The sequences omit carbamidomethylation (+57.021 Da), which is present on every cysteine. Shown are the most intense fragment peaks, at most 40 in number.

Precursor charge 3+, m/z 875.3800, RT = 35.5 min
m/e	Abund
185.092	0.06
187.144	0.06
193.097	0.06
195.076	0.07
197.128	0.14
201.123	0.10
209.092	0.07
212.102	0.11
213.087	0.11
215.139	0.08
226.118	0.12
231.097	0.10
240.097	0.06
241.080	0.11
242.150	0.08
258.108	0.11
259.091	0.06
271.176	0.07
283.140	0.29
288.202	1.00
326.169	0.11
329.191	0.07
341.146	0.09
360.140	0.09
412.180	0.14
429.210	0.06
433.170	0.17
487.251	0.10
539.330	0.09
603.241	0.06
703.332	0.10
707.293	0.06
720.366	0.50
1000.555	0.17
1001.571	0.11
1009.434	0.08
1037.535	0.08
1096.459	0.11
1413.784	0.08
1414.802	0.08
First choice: DKDNFSPGQEVFYSCEPGYDLR selected as M+1
Reliability: tentative, 40%
Competing matches: DKDNFSPGQ(deam)EVFYSCEPGYDLR (speculative, 15%)
Deamidation and a 13C precursor both add about 1 Da.
Observed mass: 2623.118 Da (M+1 peak)
Assigned peaks for the first candidate: 185.092 internal SP; 226.118 b2-H2O; 240.097 internal QE-H2O; 258.108 internal QE; 271.176 y2-NH3; 283.140 internal PGQ; 288.202 y2; 341.146 b3-H2O; 412.180 internal PGQE; 433.170 internal PGYD; 603.241 b5-NH3; 703.332 y6-NH3; 707.293 b6; 720.366 y6; 1009.434 y8; 1096.459 y9

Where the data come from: Derived from Homo sapiens. Sample conditions: material: urinary exosomes. The protease here was trypsin. Fragmentation by HCD.